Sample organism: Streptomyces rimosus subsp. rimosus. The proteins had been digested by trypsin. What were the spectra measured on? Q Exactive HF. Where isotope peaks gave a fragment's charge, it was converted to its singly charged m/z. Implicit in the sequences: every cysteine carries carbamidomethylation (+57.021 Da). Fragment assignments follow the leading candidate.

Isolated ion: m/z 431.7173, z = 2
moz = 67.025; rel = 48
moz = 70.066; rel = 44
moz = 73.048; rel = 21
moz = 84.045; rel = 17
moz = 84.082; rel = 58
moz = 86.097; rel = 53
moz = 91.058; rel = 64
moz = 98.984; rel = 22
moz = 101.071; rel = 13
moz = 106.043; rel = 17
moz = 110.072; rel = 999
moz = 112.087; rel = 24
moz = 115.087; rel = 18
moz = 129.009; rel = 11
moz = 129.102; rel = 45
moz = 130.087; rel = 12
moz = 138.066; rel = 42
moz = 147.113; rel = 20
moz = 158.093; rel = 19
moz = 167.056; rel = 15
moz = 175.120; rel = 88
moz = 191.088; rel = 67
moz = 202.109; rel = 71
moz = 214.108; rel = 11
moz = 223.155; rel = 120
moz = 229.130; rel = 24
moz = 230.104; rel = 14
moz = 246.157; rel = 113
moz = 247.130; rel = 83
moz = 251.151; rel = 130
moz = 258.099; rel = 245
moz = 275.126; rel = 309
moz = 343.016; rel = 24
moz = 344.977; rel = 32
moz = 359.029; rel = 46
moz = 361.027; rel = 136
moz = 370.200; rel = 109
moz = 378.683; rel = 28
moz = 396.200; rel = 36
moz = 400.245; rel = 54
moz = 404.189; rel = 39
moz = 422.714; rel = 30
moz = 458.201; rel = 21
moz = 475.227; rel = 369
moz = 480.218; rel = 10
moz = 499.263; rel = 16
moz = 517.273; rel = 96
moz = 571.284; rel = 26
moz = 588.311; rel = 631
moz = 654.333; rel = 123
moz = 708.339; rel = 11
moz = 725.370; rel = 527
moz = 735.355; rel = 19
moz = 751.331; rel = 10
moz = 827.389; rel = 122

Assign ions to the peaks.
{"L/I immonium": 86.097, "H immonium": 110.072, "R-NH3 immonium": 112.087, "int HL-CO": 223.155, "y2-NH3": 229.130, "y2": 246.157, "a2": 247.130, "int HL": 251.151, "b2": 275.126, "b3-H2O": 370.200, "b7-NH3^2+": 378.683, "precursor-H2O^2+": 422.714, "y5-NH3": 458.201, "y5": 475.227, "y6-NH3": 571.284, "y6": 588.311, "y7-NH3": 708.339, "y7": 725.370}

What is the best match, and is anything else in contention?
1) HHLGGDRA [secure, 98%]

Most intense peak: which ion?
At m/z 110.072 the ion is H immonium, which denotes the immonium ion of histidine.